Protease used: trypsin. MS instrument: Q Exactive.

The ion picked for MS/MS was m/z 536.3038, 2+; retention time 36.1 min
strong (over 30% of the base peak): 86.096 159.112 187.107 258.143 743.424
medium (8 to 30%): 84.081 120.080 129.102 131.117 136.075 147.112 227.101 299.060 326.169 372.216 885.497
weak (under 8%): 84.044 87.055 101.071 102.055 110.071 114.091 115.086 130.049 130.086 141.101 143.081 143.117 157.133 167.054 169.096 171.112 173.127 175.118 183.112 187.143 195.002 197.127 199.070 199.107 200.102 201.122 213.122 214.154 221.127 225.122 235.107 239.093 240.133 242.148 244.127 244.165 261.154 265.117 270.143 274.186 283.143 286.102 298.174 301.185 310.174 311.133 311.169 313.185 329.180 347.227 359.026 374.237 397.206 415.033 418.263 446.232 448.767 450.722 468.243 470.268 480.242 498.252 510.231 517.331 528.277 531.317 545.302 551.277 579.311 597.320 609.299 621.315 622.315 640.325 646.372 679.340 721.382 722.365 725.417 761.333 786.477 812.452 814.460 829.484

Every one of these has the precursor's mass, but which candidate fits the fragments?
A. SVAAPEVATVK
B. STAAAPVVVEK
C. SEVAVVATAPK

A

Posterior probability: 0.99
Identified fragments:
84.044 immonium E-H2O
84.081 immonium K-NH3
102.055 immonium E
115.086 AA-CO internal
129.102 y1-H2O
130.086 y1-NH3
143.081 AA internal
143.117 VA-CO internal
147.112 y1
159.112 a2
169.096 b2-H2O
171.112 VA internal
173.127 TV-CO internal
183.112 TV-H2O internal
187.107 b2
199.107 PE-CO internal
201.122 TV internal
227.101 PE internal
240.133 b3-H2O
242.148 VAA internal
258.143 b3
301.185 a4
311.169 b4-H2O
326.169 PEV internal
329.180 b4
347.227 y3
372.216 y7^2
397.206 APEV internal
418.263 y4
498.252 PEVAT internal
517.331 y5
597.320 PEVATV internal
646.372 y6
725.417 y7-H2O
743.424 y7
814.460 y8
885.497 y9